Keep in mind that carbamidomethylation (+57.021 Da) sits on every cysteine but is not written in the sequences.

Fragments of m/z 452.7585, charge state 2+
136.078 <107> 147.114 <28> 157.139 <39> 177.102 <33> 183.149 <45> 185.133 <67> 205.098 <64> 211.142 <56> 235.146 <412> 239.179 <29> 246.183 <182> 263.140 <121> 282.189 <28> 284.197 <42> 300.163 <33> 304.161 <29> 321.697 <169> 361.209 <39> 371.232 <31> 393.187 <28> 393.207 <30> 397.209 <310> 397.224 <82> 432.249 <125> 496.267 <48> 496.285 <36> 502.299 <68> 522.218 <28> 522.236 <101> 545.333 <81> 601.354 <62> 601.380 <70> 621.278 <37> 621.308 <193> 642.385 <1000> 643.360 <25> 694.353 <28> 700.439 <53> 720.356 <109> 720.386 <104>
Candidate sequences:
1. YVPLADVK (99%)
Modifications: none | Chemical formula: C43H69N9O12 | Calculated monoisotopic mass: 903.5066 Da | Precursor mass error: -4.6 ppm | Intensity explained: 62% | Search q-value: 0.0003 | Protein: Lamina-associated polypeptide 2, isoforms beta/gamma (TMPO, P42167) | Precursor neutral mass: 903.502 Da
Annotation:
136.078 imm. Y
147.114 y1
235.146 a2
246.183 y2
263.140 b2
321.697 y6^2+
361.209 y3
371.232 y7^2+
397.209 internal PLAD
432.249 y4
545.333 y5
642.385 y6

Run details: The biological source of the sample is Homo sapiens. The peptides come from proteins digested with trypsin. Tandem mass spectra were obtained on TripleTOF 5600.